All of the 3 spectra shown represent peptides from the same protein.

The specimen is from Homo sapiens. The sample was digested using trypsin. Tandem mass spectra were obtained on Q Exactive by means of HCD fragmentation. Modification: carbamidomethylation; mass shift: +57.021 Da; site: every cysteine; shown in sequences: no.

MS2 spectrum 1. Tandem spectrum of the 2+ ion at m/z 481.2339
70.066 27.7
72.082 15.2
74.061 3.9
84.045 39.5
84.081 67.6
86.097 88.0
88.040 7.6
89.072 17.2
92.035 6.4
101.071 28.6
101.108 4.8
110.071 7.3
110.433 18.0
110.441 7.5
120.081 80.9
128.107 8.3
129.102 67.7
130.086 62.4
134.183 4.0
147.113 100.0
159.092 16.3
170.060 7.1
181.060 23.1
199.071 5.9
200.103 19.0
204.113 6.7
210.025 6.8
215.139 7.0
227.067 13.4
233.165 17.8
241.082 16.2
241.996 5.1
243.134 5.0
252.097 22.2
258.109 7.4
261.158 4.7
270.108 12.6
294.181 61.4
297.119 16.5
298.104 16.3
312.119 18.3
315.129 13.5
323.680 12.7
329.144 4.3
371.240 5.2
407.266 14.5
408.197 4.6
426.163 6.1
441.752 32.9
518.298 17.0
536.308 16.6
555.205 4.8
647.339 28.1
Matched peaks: 147.113 y1; 294.181 y2; 407.266 y3; 536.308 y4; 227.067 b2; 298.104 b3; 426.163 b4; 555.205 b5; 129.102 y1-H2O; 130.086 y1-NH3; 518.298 y4-H2O; 647.339 y5-NH3; 323.680 y5-H2O²⁺; 84.045 a1; 199.071 a2; 270.108 a3; 200.103 internal AQ; 215.139 internal EL-CO; 233.165 internal LF-CO; 243.134 internal EL; 258.109 internal QE; 261.158 internal LF; 315.129 internal DAQ; 329.144 internal AQE; 84.081 imm. K-NH3; 86.097 imm. L/I; 88.040 imm. D; 101.071 imm. Q; 101.108 imm. K; 120.081 imm. F
Best candidate: [Gln->pyro-Glu]-QDAQELFK
Confidence: 99%

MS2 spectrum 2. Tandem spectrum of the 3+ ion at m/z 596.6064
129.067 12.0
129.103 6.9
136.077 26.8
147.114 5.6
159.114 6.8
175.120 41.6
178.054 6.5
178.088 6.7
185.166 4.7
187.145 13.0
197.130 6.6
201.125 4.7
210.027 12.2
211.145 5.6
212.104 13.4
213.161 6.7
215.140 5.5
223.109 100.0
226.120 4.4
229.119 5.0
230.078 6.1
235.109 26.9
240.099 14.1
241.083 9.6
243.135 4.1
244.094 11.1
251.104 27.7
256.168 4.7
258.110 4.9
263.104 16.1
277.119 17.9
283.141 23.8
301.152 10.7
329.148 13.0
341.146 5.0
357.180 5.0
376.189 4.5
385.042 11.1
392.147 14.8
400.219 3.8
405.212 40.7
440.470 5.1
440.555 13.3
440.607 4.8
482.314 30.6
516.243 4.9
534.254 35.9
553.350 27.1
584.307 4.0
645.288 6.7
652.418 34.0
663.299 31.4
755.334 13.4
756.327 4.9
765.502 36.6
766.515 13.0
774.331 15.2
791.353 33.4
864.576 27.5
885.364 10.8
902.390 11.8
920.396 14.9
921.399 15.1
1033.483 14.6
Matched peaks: 175.120 y1; 405.212 y3; 534.254 y4; 663.299 y5; 791.353 y6; 920.396 y7; 1033.483 y8; 251.104 b2; 755.334 b6; 516.243 y4-H2O; 645.288 y5-H2O; 774.331 y6-NH3; 902.390 y7-H2O; 223.109 a2; 201.125 internal ID-CO; 215.140 internal EI-CO; 229.119 internal ID; 235.109 internal DF-CO; 240.099 internal EQ-H2O; 243.135 internal EI; 258.110 internal EQ; 263.104 internal DF; 277.119 internal FE; 376.189 internal IDF; 392.147 internal DFE; 136.077 imm. Y; 921.399 y7 isotope
Best candidate: SYIDFEIEQEETER
Confidence: 99%

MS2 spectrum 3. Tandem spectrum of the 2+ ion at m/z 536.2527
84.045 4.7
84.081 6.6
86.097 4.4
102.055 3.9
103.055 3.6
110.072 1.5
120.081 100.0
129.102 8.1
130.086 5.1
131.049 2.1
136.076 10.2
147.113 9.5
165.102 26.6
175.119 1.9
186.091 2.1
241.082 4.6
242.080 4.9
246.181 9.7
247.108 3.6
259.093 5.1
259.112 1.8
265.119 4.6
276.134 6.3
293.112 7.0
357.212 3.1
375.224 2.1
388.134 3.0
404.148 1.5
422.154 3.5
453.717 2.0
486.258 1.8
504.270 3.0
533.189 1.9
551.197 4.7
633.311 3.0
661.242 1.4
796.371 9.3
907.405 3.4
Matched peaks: 147.113 y1; 246.181 y2; 375.224 y3; 504.270 y4; 633.311 y5; 796.371 y6; 276.134 b2; 129.102 y1-H2O; 130.086 y1-NH3; 357.212 y3-H2O; 486.258 y4-H2O; 907.405 y7-NH3; 453.717 y7-H2O²⁺; 241.082 internal EE-H2O; 259.093 internal EE; 265.119 internal YE-CO; 293.112 internal YE; 388.134 internal EEE; 404.148 internal YEE-H2O; 422.154 internal YEE; 551.197 internal YEEE; 84.045 imm. E-H2O; 84.081 imm. K-NH3; 102.055 imm. E; 120.081 imm. F; 136.076 imm. Y
Best candidate: FQYEEEVK
Confidence: 99%

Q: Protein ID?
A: Crooked neck-like protein 1 (CRNKL1, Q9BZJ0).

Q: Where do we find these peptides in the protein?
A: QDAQELFK (446-453), FQYEEEVK (478-485), SYIDFEIEQEETER (681-694).

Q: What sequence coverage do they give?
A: The sequence coverage is 30 of 848 residues, equal to 4%.